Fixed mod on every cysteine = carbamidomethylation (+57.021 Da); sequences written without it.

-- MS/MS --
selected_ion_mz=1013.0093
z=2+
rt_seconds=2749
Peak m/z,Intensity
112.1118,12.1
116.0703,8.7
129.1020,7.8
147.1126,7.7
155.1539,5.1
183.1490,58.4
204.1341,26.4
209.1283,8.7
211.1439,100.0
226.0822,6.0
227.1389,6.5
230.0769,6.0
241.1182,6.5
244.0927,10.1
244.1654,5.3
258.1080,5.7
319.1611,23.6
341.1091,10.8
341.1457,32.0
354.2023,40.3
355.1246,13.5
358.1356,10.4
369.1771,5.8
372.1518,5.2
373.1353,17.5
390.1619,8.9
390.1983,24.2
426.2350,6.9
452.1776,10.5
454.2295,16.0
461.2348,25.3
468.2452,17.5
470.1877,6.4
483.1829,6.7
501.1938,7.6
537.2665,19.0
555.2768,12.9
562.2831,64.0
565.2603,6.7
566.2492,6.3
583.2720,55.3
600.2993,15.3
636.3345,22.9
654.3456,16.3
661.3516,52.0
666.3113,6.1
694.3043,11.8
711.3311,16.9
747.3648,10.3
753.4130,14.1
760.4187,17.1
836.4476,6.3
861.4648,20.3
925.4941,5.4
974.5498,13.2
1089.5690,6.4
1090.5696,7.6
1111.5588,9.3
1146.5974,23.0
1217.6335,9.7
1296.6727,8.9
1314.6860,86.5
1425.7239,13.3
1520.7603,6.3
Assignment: [Delta:H(2)C(2)]-LAENDQPAGDLTVITAADGK
Reliability: 35%
Runners-up: none
Precursor neutral mass: 2024.004 Da
Peak identities: y1 147.1126, y2 204.1341, y3 319.1611, y4 390.1983, y5 461.2348, y6 562.2831, b2 211.1439, b4 454.2295, y1-H2O 129.1020, a1 112.1118, a2 183.1490, a4 426.2350, int. AGD 244.0927, int. AAD 258.1080, int. DQP 341.1457, int. NDQ 358.1356, int. PAGDLT 555.2768

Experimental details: Taxonomy: Prevotella intermedia ATCC 25611 = DSM 20706. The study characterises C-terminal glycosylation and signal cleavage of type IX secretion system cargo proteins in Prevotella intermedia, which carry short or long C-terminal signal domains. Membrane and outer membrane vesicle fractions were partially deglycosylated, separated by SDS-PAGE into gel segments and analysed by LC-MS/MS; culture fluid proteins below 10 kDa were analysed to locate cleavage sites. The digesting enzyme was trypsin. Spectra from Orbitrap Fusion Lumos.